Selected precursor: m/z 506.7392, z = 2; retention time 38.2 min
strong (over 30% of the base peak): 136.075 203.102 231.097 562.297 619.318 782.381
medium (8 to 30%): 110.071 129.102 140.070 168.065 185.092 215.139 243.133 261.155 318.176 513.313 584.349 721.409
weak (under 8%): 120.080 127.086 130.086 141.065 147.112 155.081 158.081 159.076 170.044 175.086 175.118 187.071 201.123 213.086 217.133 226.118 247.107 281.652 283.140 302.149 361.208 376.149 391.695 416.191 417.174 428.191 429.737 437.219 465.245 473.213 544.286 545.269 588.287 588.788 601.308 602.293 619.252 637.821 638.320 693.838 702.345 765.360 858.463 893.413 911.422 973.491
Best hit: TEYGPFGNK
Assignment confidence: 0.99
Other contenders: nothing close
Modifications: none | Calculated monoisotopic mass: 1011.4662 Da | Precursor mass error: -2.3 ppm | Matched intensity: 65% | Backbone bonds with an ion: 8 of 8 | Precursor neutral mass: 1011.464 Da
Fragment assignments: y(1) +K 147.11, y(2) +N 261.16, y(3) +G 318.18, y(4) +F 465.25, y(5) +P 562.30, y(5)++ 281.65, y(6) +G 619.32, y(7) +Y 782.38, y(7)++ 391.70, y(8) +E 911.42, b(2) +TE 231.10, y(1)-H2O 129.10, y(1)-NH3 130.09, y(5)-NH3 545.27, y(6)-NH3 602.29, y(7)-NH3 765.36, y(8)-H2O 893.41, b(2)-H2O 213.09, b(3)-H2O 376.15, a(2) 203.10, GP-CO internal 127.09, GP internal 155.08, GPF internal 302.15, PFGN internal 416.19, immonium F 120.08, immonium Y 136.08

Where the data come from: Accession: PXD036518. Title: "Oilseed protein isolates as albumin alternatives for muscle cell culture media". Sample details: organism: Brassica napus; material: rapeseed protein isolate; extract: alkaline extraction, acid precipitation, soluble at pH 7.2, ultrafiltration 3 kDa. The peptides come from proteins digested with trypsin. Fragment spectra were generated by HCD and measured on Orbitrap Exploris 480.